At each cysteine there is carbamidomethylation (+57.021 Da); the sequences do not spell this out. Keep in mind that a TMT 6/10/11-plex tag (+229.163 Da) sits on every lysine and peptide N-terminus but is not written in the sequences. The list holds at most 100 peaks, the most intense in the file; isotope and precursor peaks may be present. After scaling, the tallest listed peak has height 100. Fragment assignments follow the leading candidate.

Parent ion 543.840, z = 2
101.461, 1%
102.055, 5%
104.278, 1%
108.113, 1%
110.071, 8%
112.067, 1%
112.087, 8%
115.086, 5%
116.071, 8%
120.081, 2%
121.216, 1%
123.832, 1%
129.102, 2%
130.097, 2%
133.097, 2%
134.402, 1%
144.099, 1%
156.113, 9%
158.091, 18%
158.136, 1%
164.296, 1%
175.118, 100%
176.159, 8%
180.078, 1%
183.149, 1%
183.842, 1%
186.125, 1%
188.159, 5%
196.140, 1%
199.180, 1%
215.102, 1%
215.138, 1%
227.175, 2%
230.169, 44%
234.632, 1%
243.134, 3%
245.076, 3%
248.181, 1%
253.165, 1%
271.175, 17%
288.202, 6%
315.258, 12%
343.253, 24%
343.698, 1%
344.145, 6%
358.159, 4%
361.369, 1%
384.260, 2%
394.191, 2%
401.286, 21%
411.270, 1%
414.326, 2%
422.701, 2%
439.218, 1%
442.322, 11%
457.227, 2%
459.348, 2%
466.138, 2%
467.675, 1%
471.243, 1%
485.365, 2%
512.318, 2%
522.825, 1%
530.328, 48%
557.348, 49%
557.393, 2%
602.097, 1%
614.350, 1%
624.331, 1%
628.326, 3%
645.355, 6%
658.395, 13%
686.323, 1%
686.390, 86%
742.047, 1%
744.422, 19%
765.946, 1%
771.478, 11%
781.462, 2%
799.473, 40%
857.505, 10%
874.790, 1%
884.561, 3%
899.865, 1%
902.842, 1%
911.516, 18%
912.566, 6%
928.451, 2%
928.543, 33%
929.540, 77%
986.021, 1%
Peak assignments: 175.118 y1, 686.390 b4, 557.348 b3, 530.328 y4, 230.169 tag ion, 799.473 b5, 343.253 b1, 401.286 y3, 744.422 y6, 158.091 y1-NH3, 271.175 y2-NH3, 658.395 a4, 315.258 a1, 771.478 a5, 442.322 b2, 112.087 immonium R-NH3, 645.355 y5, 344.145 internal VDE, 288.202 y2, 102.055 immonium E, 358.159 internal DEI, 243.134 internal EI, 245.076 internal DE, 628.326 y5-NH3, 457.227 internal VDEI, 512.318 y4-H2O, 227.175 internal IL, 414.326 a2, 781.462 b5-H2O, 384.260 y3-NH3, 199.180 internal IL-CO, 215.102 internal VD, 471.243 internal DEIL, 215.138 internal EI-CO
Top candidate: LVDEILR (0.85) / IVDEIIR (0.15)
Leucine and isoleucine cannot be told apart here.
Calculated monoisotopic mass: 1085.6647 Da
Intensity explained: 70%
Backbone bonds with an ion: 6 of 6
Observed mass: 1085.665 Da

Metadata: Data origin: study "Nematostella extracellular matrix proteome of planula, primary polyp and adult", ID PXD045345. Organism(s): Nematostella vectensis. Sample conditions: material: decellularized mesoglea (extracellular matrix). The peptides result from digestion with trypsin. Note that the instrument was Q Exactive.